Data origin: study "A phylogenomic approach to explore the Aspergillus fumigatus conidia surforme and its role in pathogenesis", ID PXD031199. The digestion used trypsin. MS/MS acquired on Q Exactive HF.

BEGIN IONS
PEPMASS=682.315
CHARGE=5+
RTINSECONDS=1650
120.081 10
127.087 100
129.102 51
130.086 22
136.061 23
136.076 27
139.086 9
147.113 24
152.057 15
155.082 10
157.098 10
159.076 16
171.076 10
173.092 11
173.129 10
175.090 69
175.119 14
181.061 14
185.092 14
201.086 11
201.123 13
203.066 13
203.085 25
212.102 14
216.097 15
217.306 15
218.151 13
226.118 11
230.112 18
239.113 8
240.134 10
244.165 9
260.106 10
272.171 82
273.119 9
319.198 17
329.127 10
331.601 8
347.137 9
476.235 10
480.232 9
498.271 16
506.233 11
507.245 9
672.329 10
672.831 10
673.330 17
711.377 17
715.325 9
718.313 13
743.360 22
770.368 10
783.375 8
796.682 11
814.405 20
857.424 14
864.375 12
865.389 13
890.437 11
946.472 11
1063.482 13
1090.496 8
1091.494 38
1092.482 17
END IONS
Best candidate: AMGSVTGNPSTQAEGESTHTQGKAEHAASHETAK (confidence 90%)
PTMs: none
Monoisotopic mass: 3406.5444 Da
Bonds covered: 12 of 33
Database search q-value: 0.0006
Neutral mass: 3406.539 Da
Annotated peaks:
- 147.113: y1
- 218.151: y2
- 319.198: y3
- 672.329: y6
- 743.360: y7
- 814.405: y8
- 476.235: y9(2+)
- 783.375: y15(2+)
- 203.085: b2
- 260.106: b3
- 347.137: b4
- 718.313: b8
- 865.389: b26(3+)
- 129.102: y1-H2O
- 130.086: y1-NH3
- 201.123: y2-NH3
- 1063.482: y10-NH3
- 329.127: b4-H2O
- 175.090: a2
- 212.102: int(AAS-H2O)
- 230.112: int(AAS)
- 273.119: int(TGN)